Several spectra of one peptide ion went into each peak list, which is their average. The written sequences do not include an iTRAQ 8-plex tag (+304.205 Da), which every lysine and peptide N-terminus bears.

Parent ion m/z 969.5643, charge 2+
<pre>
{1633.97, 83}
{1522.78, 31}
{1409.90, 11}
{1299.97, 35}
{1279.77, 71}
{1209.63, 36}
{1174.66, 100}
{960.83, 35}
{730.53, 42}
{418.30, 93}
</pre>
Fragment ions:
m/z 1279.77: y11
m/z 418.30: b1 +I
m/z 730.53: b4 +IQA
m/z 1174.66: b8
m/z 1633.97: b12-NH3
m/z 960.83: parent-H2O 2+
Proposed peptide: IIQASLEDISYLLR [probable]
Mods: only the fixed ones; Monoisotopic mass: 1937.1140 Da; Matched intensity: 79%; Bonds covered: 4 of 13; Source protein: Peptidyl-prolyl cis-trans isomerase CYP37, chloroplastic (CYP37, P82869); Protein positions: 143-156

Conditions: Taxonomy: Arabidopsis thaliana. Ions fragmented via CID. The fragment scans are low resolution (about ±0.5 m/z).